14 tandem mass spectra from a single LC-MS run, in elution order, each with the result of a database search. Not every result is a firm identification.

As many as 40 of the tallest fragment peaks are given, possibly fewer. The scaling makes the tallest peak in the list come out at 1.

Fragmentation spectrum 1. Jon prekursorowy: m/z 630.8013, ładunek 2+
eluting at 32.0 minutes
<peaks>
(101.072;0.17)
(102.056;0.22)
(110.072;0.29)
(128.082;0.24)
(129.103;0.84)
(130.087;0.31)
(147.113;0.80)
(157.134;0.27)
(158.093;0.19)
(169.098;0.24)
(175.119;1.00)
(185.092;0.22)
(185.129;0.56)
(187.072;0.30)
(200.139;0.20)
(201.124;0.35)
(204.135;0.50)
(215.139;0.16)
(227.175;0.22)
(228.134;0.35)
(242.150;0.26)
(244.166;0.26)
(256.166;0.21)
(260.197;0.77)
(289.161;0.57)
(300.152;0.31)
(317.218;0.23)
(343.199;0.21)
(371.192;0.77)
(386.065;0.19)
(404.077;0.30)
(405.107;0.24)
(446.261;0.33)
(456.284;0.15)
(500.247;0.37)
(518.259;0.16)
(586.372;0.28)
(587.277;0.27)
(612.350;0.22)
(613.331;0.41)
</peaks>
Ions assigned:
129.103	y1-H2O+
147.113	y1+
130.087	y1-NH3+
244.166	y2+
Best hit: VNPSTGVSDC[+57.0215]PK 60%; alternatively other 40%
Precursor neutral mass: 1259.588 Da

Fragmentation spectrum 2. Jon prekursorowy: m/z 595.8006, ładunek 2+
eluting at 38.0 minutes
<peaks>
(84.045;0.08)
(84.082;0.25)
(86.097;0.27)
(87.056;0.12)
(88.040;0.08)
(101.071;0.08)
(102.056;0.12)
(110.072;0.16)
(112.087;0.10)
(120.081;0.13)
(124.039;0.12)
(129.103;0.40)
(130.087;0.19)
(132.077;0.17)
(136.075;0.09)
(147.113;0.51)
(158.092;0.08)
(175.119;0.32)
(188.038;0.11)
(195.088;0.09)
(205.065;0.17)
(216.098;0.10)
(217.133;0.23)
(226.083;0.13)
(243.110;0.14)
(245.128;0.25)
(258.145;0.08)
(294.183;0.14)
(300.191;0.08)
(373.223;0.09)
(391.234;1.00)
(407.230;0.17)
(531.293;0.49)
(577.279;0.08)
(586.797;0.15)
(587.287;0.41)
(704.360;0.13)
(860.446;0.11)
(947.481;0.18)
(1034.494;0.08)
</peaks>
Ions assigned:
587.287	p-NH3++
175.119	y1+
86.097	imm(L/I)
245.128	y2-NH3+
586.797	p-H2O++
102.056	imm(E)
112.087	imm(R-NH3)
158.092	y1-NH3+
1034.494	y9+
84.045	imm(E-H2O)
Best hit: RWEGELASSR 60%; alternatively NQSGVSEEALR picked at isotope +1 15%; alternatively other 25%
Another sequence also explains some of the peaks.
Precursor neutral mass: 1189.587 Da

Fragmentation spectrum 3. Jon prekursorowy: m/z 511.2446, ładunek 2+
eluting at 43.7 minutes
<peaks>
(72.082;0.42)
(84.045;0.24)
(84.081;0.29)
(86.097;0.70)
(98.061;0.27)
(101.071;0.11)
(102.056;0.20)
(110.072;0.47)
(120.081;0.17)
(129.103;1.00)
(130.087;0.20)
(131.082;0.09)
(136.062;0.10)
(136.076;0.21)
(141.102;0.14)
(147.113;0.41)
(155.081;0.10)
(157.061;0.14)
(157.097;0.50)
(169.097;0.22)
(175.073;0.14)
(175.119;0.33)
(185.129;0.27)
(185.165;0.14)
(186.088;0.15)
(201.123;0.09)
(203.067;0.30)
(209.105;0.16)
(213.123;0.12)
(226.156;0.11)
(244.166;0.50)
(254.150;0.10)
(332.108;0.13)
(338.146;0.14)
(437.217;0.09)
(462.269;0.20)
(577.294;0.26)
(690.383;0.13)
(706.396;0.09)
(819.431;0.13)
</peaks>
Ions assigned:
86.097	imm(L/I)
72.082	imm(V)
175.119	y1+
203.067	b2+
577.294	y5+
84.045	imm(E-H2O)
462.269	y4+
102.056	imm(E)
175.073	a2+
819.431	y7+
690.383	y6+
332.108	b3+
Best hit: SDELDSVTR 99%
Theoretical neutral mass: 1020.4724 Da
Precursor error: +2.2 ppm
Source protein: MRH domain-containing protein (CELE_F48E8.4, Q09396)
Precursor neutral mass: 1020.475 Da

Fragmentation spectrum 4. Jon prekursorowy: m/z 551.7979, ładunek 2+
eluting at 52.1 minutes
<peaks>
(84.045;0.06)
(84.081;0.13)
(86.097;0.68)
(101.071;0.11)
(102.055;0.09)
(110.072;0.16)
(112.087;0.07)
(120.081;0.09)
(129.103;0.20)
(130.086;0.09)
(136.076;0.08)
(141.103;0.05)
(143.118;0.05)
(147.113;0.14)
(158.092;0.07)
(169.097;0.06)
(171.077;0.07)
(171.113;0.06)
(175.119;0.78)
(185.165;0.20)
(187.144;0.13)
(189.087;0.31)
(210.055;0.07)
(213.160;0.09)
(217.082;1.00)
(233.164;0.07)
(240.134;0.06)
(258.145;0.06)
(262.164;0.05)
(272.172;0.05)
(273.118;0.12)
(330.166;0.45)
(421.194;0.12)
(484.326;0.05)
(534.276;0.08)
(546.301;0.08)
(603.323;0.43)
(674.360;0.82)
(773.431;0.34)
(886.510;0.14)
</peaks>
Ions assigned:
217.082	b2+
674.360	y7+
175.119	y1+
86.097	imm(L/I)
330.166	b3+
603.323	y6+
773.431	y8+
189.087	a2+
185.165	int(LV-CO)
886.510	y9+
273.118	int(AGSG)
213.160	int(LV)
102.055	imm(E)
546.301	y5+
158.092	y1-NH3+
112.087	imm(R-NH3)
84.045	imm(E-H2O)
171.113	int(VA)
143.118	int(VA-CO)
Best hit: SELVAGSGNLR 99%
Theoretical neutral mass: 1101.5778 Da
Precursor error: +3.1 ppm
Source protein: Peroxisomal Membrane Protein related (pmp-2, Q18598)
Precursor neutral mass: 1101.581 Da

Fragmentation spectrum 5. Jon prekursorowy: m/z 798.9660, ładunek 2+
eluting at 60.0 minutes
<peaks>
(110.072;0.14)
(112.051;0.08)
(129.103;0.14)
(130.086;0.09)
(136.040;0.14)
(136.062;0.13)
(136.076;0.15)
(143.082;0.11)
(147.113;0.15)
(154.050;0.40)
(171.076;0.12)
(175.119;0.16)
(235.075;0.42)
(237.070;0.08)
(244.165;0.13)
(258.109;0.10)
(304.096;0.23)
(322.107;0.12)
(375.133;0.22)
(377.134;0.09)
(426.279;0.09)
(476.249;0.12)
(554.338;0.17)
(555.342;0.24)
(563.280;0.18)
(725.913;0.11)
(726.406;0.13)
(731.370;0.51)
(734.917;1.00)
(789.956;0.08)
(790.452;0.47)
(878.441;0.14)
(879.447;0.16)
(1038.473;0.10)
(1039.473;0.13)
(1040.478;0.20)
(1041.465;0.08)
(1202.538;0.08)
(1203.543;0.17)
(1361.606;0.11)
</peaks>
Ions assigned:
790.452	p-NH3++
147.113	y1+
129.103	y1-H2O+
725.913	b12++
130.086	y1-NH3+
789.956	p-H2O++
Best hit: REELQNVIIAQRK 60%; alternatively other 40%
Precursor neutral mass: 1595.917 Da

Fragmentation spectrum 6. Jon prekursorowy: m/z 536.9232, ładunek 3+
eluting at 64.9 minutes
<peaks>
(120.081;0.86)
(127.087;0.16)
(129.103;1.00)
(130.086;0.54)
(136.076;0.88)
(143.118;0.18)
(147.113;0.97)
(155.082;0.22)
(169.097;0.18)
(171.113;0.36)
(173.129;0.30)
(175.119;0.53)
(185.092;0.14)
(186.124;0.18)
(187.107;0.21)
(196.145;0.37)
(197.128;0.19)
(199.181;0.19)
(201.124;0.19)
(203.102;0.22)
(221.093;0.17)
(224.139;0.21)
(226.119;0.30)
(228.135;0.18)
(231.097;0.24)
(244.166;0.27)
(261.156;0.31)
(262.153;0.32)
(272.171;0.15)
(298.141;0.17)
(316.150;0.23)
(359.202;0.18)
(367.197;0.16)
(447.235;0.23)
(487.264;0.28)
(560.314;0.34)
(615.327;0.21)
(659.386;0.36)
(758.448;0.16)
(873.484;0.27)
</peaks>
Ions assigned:
120.081	imm(F)
175.119	y1+
487.264	y4+
231.097	b2+
203.102	a2+
615.327	y5+
359.202	y3+
272.171	y2+
Best hit: TEIGETSEFQQSPR 90%
Theoretical neutral mass: 1607.7427 Da
Precursor error: +3.1 ppm
Source protein: OCIA domain-containing protein (CELE_F48C1.6, O01572)
Precursor neutral mass: 1607.748 Da

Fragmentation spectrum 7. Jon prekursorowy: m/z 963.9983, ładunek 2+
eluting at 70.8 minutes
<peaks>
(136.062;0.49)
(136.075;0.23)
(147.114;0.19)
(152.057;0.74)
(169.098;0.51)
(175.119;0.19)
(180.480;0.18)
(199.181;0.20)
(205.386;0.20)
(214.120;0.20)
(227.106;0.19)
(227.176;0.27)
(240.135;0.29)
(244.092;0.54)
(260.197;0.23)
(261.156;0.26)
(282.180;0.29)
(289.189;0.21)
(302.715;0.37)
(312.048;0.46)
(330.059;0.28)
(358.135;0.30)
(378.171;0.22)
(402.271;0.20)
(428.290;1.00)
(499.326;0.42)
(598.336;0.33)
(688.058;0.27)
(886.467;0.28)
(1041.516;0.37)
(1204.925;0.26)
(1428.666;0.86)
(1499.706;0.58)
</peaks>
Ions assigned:
428.290	y4+
1428.666	b14+
1499.706	b15+
499.326	y5+
1041.516	b10+
598.336	b5+
282.180	int(PAL)
240.135	int(APA)
886.467	y9+
260.197	y2+
147.114	y1+
Best hit: NREVVAVTGDGTNDAPALK 90%
Theoretical neutral mass: 1925.9807 Da
Precursor error: +0.7 ppm
Source protein: Calcium-transporting ATPase (mca-2, O76833)
Precursor neutral mass: 1925.982 Da

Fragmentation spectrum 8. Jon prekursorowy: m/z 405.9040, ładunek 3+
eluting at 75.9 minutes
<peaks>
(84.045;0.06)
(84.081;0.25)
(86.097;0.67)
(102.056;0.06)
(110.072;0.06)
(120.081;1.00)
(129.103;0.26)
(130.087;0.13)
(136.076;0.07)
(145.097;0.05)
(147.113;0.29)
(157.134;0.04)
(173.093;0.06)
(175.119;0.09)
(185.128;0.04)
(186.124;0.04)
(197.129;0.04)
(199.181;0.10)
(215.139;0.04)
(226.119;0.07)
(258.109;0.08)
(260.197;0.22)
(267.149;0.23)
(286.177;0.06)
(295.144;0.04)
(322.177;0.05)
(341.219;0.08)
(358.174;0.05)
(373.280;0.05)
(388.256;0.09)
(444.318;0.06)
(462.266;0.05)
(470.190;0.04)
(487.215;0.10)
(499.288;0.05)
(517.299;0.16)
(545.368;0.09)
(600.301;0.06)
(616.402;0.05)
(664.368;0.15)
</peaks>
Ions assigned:
86.097	imm(L/I)
147.113	y1+
129.103	y1-H2O+
84.081	imm(K-NH3)
260.197	y2+
130.087	y1-NH3+
487.215	b4+
545.368	y5+
226.119	b2-NH3+
444.318	y4+
600.301	b5+
286.177	int(LAT)
102.056	imm(E)
84.045	imm(E-H2O)
373.280	y3+
616.402	y6+
358.174	b3+
470.190	b4-NH3+
Best hit: KNDELATAILK 99%
Theoretical neutral mass: 1214.6871 Da
Precursor error: +2.6 ppm
Source protein: Transitional endoplasmic reticulum ATPase homolog 2 (cdc-48.2, P54812)
Precursor neutral mass: 1214.690 Da

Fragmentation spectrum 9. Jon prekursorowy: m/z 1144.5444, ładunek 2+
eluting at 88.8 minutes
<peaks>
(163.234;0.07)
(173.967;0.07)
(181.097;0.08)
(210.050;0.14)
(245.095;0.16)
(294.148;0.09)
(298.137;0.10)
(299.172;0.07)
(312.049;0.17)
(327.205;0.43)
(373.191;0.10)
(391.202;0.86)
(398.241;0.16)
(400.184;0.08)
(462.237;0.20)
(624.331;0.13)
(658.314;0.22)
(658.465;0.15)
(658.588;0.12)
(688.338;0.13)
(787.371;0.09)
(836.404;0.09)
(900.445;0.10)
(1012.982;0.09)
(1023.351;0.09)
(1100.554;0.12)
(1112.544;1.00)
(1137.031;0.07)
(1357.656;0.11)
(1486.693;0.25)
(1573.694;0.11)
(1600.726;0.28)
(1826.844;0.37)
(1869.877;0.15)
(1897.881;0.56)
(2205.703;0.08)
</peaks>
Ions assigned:
1112.544	p-CH4SO++
391.202	y3+
1897.881	b17+
327.205	y3-CH4SO+
1826.844	b16+
1600.726	b14+
1486.693	b13+
658.314	b6+
462.237	y4+
398.241	y4-CH4SO+
245.095	int(PM[+15.9949])
1869.877	a17+
688.338	y6+
1357.656	b12+
900.445	b8+
373.191	y3-H2O+
787.371	b7+
294.148	y2+
Best hit: LRDGTDEISQELENPEAPM[+15.9949]K 90%
Theoretical neutral mass: 2287.0638 Da
Precursor error: +4.6 ppm
Source protein: Large ribosomal subunit protein bL28m (mrpl-28, O76606)
Precursor neutral mass: 2287.074 Da

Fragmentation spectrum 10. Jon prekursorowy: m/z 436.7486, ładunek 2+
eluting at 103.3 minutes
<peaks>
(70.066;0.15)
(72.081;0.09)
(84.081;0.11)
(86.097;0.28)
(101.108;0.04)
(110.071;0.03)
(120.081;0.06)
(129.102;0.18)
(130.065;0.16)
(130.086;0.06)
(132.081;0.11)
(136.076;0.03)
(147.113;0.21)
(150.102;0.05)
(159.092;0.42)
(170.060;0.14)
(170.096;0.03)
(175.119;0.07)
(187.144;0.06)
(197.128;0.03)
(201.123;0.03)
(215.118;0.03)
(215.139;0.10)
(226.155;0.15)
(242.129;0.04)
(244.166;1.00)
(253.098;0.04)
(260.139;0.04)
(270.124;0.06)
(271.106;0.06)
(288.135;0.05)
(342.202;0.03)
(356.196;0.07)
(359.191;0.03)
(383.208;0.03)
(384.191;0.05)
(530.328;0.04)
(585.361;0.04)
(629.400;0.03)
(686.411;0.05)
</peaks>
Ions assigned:
244.166	y2+
159.092	imm(W)
86.097	imm(L/I)
147.113	y1+
129.102	y1-H2O+
226.155	y2-H2O+
70.066	imm(P)
84.081	imm(K-NH3)
215.139	b2+
187.144	a2+
130.086	y1-NH3+
101.108	imm(K)
197.128	b2-H2O+
383.208	b3-H2O+
359.191	y3+
Best hit: TIWIDPK 95%
Theoretical neutral mass: 871.4804 Da
Precursor error: +2.6 ppm
Source protein: Reticulon-like protein (ret-1, G5EDI2)
Precursor neutral mass: 871.483 Da

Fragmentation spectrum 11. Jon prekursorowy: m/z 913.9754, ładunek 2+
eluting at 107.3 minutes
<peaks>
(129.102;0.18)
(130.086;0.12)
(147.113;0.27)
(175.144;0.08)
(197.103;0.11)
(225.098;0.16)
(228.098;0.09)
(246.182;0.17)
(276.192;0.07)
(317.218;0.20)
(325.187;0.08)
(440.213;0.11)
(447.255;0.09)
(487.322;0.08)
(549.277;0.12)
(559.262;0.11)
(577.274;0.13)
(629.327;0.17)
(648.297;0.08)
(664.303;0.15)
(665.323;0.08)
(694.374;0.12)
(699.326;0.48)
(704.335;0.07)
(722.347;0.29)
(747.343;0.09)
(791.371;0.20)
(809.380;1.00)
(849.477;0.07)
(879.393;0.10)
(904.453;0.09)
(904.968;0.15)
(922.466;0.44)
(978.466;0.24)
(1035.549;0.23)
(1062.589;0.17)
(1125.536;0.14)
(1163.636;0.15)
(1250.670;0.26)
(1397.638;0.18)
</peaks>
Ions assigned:
699.326	b15++
147.113	y1+
1250.670	y13+
978.466	b11+
317.218	y3+
1397.638	b15+
129.102	y1-H2O+
1062.589	y11+
246.182	y2+
225.098	int(SH)
664.303	b7+
1163.636	y12+
904.968	p-H2O++
1125.536	b12+
577.274	b6+
694.374	y14++
130.086	y1-NH3+
549.277	a6+
440.213	b5+
559.262	b6-H2O+
197.103	int(SH-CO)
879.393	b10+
747.343	b8-H2O+
487.322	y5+
849.477	y8+
Best hit: [-17.0265]-QAAVSHSTGGVFTNGLAVK 99%
Theoretical neutral mass: 1825.9323 Da
Precursor error: +2.2 ppm
Source protein: Cytochrome b-c1 complex subunit Rieske, mitochondrial (isp-1, O44512)
Precursor neutral mass: 1825.936 Da

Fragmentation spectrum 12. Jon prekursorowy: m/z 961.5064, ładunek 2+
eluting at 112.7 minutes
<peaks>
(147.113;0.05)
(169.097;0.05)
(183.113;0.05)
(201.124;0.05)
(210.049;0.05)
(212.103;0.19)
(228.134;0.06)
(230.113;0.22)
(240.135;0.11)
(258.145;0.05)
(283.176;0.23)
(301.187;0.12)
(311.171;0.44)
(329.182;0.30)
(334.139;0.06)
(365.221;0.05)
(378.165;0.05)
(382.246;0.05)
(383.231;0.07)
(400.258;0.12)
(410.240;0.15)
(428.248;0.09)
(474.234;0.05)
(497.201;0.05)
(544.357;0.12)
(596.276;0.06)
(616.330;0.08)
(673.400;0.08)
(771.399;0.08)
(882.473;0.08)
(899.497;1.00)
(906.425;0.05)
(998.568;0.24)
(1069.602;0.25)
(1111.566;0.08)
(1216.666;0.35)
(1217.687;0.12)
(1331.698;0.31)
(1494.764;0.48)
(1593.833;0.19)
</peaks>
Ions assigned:
899.497	y7+
1494.764	y12+
311.171	b4-H2O+
1216.666	y10+
1331.698	y11+
329.182	b4+
1069.602	y9+
998.568	y8+
230.113	b3+
212.103	b3-H2O+
1593.833	y13+
410.240	b5-H2O+
301.187	a4+
544.357	y4+
400.258	a5+
240.135	int(GTV-H2O)
428.248	b5+
673.400	y5+
882.473	y7-NH3+
334.139	int(DFA)
201.124	int(TV)
147.113	y1+
258.145	int(GTV)
378.165	int(VYD)
497.201	int(YDFA)
183.113	int(TV-H2O)
Best hit: AGTVVYDFAVPEEQRLK 99%
Theoretical neutral mass: 1920.9945 Da
Precursor error: +1.9 ppm
Source protein: LiPid Depleted (lpd-9, Q22641)
Precursor neutral mass: 1920.998 Da

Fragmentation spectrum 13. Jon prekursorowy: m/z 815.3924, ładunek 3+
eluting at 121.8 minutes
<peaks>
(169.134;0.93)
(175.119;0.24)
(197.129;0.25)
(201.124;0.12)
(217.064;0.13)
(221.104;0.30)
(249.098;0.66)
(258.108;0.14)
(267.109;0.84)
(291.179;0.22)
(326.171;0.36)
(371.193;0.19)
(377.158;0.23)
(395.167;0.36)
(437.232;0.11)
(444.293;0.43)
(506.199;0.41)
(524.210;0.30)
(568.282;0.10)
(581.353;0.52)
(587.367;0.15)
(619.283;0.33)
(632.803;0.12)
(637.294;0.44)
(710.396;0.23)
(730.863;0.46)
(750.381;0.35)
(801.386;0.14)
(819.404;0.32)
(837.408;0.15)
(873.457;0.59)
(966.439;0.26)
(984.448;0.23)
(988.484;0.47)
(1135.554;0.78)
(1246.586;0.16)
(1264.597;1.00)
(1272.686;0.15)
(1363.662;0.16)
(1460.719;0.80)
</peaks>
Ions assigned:
1264.597	y10+
169.134	int(PV-CO)
267.109	b2+
1460.719	y12+
1135.554	y9+
249.098	b2-H2O+
873.457	y7+
581.353	y5+
988.484	y8+
730.863	y12++
637.294	b5+
444.293	y4+
506.199	b4-H2O+
326.171	int(PVE)
395.167	b3+
750.381	b6+
619.283	b5-H2O+
819.404	b7-H2O+
524.210	b4+
966.439	b8-H2O+
197.129	int(PV)
175.119	y1+
984.448	b8+
377.158	b3-H2O+
710.396	y6+
291.179	y5++
371.193	int(QEL)
1246.586	y10-H2O+
1363.662	y11+
837.408	b7+
258.108	int(QE)
632.803	y10++
201.124	int(LS)
437.232	y7++
568.282	y9++
Best hit: EHQELLSM[+15.9949]PVEFDYEHGLVR 99%
Theoretical neutral mass: 2443.1478 Da
Precursor error: +3.1 ppm
Source protein: Vitellogenin-6 (vit-6, P18948)
Precursor neutral mass: 2443.155 Da

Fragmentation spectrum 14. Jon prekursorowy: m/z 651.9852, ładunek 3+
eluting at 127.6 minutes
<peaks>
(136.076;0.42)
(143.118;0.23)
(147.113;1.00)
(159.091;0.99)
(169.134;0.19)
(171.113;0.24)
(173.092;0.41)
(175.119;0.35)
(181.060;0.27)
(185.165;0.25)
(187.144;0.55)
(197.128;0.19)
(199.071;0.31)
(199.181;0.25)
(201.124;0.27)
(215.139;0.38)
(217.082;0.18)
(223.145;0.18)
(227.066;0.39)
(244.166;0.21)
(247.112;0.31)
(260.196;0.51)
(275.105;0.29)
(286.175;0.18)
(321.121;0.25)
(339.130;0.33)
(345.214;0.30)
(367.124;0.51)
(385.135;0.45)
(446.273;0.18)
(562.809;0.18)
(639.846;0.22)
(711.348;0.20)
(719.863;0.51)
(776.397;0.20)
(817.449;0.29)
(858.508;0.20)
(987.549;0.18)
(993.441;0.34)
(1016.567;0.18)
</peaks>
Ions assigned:
147.113	y1+
159.091	imm(W)
187.144	int(TL-CO)
719.863	y12++
260.196	y2+
385.135	b4-H2O+
227.066	b2-H2O+
215.139	int(TL)
171.113	int(IG)
143.118	int(IG-CO)
639.846	y11++
711.348	y12-NH3++
858.508	y7+
776.397	y13++
197.128	int(TL-H2O)
446.273	y3+
987.549	y8+
562.809	y9++
217.082	a2+
Best hit: EDGTLC[+57.0215]GPHEIGELWIK 99%
Theoretical neutral mass: 1952.9302 Da
Precursor error: +1.8 ppm
Source protein: Acyl-CoA synthetase 7 (acs-7, Q17577)
Precursor neutral mass: 1952.934 Da

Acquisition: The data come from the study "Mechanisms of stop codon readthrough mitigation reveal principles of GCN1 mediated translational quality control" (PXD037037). Species listed for the study: Caenorhabditis elegans and Homo sapiens. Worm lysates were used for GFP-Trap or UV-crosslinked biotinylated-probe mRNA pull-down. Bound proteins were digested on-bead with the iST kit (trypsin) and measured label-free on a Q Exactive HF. Digested with trypsin. Instrument and fragmentation method: Q Exactive HF, HCD.